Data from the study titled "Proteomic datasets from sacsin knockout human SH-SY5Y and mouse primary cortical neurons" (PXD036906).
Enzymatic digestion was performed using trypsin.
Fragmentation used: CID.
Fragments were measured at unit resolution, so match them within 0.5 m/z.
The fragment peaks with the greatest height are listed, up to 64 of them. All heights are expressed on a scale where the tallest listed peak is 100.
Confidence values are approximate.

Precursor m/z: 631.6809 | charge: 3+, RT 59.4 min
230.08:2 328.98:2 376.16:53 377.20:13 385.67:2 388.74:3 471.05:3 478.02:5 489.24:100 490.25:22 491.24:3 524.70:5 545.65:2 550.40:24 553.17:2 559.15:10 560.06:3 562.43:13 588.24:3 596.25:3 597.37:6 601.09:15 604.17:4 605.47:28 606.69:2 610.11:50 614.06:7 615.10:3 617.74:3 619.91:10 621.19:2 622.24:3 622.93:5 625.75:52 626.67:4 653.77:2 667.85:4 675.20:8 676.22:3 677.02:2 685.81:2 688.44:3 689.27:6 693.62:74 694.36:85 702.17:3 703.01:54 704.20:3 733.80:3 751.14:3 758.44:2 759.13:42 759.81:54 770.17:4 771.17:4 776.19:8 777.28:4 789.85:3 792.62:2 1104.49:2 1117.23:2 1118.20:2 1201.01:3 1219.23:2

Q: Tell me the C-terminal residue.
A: Lysine (K).

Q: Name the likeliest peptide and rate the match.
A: [TMT6plex]-ASGNPNPSYTWLK[TMT6plex] (prob. 99%)

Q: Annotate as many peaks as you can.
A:
y1	376.16
y1 13C	377.20
b6²⁺	385.67
y4²⁺	388.74
y2	489.24
y2 13C	490.25
b9-H2O²⁺	550.40
b4 or b9²⁺	559.15
y7²⁺	562.43
b10-H2O²⁺ or b10-NH3²⁺	601.09
b10²⁺	610.11
precursor-H2O³⁺	625.75
y9²⁺	667.85
b11-H2O²⁺	693.62
b11²⁺	703.01
b12²⁺	759.81
b6	770.17

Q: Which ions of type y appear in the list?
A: y1, y2, y4, y7 and y9.